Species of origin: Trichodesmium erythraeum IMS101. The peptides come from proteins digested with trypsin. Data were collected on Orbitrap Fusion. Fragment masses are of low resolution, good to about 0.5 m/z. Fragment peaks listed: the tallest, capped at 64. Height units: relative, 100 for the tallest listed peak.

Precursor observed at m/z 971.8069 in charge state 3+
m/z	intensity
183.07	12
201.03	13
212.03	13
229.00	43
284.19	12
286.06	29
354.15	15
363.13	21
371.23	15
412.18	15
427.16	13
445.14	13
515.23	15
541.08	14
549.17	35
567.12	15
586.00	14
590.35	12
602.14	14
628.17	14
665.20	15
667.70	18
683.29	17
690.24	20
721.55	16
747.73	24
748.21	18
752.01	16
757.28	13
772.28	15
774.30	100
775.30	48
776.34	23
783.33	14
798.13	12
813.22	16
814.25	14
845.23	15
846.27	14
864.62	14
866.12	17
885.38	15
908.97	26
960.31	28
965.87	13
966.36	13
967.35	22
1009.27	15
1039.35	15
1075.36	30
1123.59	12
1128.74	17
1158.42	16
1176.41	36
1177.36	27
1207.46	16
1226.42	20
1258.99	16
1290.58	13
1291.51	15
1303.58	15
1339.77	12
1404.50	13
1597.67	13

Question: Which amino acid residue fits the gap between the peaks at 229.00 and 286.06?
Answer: The difference is 57.06, which corresponds to glycine (G), residue mass 57.02.

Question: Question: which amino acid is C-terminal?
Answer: Residue: lysine (K).

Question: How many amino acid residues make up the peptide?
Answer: A total of 25 residues.

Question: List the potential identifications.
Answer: NNGITYYRPWVFLITDGEPQGESEK [confident, 99%]

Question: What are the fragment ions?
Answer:
mz,ion
363.13,y3
549.17,y5
774.30,y7
960.31,y9
1075.36,y10
1176.41,y11
966.36,y17++
1207.46,y20++
229.00,b2
286.06,b3
683.29,b11++
813.22,b13++
757.28,y7-NH3
885.38,y8-H2O
1158.42,y11-H2O
908.97,y16-H2O++
212.03,b2-NH3
201.03,a2
965.87,prec-H2O+++
1177.36,y11 isotope

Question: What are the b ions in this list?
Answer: b2, b3, b11 and b13.

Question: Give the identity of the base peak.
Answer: The ion y7 gives the peak at m/z 774.30; it corresponds to the last 7 residues (PQGESEK), charge 1+.